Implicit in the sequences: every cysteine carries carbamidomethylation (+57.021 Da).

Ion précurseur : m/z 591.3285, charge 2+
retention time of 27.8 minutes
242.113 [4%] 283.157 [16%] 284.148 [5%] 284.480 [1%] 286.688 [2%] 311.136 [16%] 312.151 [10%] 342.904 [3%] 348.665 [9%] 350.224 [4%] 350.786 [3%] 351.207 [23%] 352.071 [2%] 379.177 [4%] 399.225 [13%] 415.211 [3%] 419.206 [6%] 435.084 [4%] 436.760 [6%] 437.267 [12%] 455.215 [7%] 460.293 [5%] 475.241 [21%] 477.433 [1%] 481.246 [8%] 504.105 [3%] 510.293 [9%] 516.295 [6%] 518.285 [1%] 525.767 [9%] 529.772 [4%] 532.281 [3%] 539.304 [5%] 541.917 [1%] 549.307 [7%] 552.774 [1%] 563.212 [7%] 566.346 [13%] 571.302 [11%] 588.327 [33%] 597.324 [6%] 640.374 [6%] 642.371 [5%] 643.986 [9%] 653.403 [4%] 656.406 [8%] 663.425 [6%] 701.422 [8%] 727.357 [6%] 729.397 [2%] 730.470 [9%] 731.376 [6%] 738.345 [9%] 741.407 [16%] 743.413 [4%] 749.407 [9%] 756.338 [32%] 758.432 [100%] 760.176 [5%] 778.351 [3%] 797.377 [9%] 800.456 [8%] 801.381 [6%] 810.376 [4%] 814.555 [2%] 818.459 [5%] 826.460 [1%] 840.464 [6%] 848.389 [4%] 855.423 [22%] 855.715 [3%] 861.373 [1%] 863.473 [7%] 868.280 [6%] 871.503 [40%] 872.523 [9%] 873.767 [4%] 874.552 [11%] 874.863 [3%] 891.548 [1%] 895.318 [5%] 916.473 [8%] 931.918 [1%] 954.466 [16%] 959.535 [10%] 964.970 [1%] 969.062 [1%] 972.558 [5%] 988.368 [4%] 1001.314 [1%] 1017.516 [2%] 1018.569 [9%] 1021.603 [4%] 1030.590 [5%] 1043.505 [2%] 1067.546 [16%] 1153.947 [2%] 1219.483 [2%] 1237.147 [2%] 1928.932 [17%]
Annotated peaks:
  475.24 y3 +YHR
  588.33 y4 +I
  701.42 y5 +L
  351.21 y5(2+)
  758.43 y6 +G
  871.50 y7 +I
  1018.57 y8 +F
  311.14 b2 +YF
  481.25 b4 +IG
  571.30 y4-NH3
  741.41 y6-NH3
Peptide call: YFIGLIYHR, probability 99%
Mods: none
Monoisotopic mass: 1180.6393 Da
Mass error: +2.6 ppm
Share of listed intensity explained: 35%
Cleavages seen: 6 of 8
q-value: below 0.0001
Source protein: C-type lectin domain family 5 member A (CLEC5A, Q9NY25)
Taxon: Homo sapiens

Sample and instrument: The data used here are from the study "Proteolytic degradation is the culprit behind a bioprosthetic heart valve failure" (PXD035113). Source species: Homo sapiens. The digesting enzyme was trypsin. Run on maXis.